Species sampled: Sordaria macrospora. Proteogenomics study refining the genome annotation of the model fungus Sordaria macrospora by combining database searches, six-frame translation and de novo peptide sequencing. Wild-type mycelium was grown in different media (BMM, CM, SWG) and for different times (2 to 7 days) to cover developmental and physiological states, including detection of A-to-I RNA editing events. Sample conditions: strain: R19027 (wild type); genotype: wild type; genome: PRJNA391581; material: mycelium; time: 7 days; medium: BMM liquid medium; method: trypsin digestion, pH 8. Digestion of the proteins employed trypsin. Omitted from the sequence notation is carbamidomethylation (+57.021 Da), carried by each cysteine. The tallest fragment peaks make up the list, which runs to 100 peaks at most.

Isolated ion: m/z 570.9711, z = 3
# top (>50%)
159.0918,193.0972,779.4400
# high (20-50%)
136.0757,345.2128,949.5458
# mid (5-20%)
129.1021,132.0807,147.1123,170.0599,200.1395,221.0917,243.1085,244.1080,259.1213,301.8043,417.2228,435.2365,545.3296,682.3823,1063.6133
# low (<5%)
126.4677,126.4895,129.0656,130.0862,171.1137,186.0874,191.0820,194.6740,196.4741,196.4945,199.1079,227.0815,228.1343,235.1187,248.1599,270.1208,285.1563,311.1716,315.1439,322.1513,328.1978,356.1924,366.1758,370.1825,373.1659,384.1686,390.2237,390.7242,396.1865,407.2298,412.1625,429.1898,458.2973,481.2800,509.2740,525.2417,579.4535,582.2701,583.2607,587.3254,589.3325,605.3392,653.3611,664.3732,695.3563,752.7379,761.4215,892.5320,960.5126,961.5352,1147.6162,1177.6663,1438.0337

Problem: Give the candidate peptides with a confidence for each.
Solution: GYWGANLGLPHSLPTK, 99%

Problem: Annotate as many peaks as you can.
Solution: GA internal = 129.0656, y1-H2O = 129.1021, y1-NH3 = 130.0862, Y immonium = 136.0757, y1 = 147.1123, W immonium = 159.0918, LG internal = 171.1137, AN internal = 186.0874, a2 = 193.0972, PT internal = 199.1079, NL-CO internal = 200.1395, b2 = 221.0917, NL internal = 228.1343, PH internal = 235.1187, GAN internal = 243.1085, WG internal = 244.1080, y2 = 248.1599, NLG internal = 285.1563, WGA internal = 315.1439, PHS internal = 322.1513, y3 = 345.2128, GANL internal = 356.1924, y7²⁺ = 390.2237, WGAN internal = 429.1898, LPHS internal = 435.2365, y4 = 458.2973, y5 = 545.3296, y6-H2O = 664.3732, y6 = 682.3823, y7 = 779.4400, y8 = 892.5320, y9 = 949.5458

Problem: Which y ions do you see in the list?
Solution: y1, y2, y3, y4, y5, y6, y7, y8 and y9.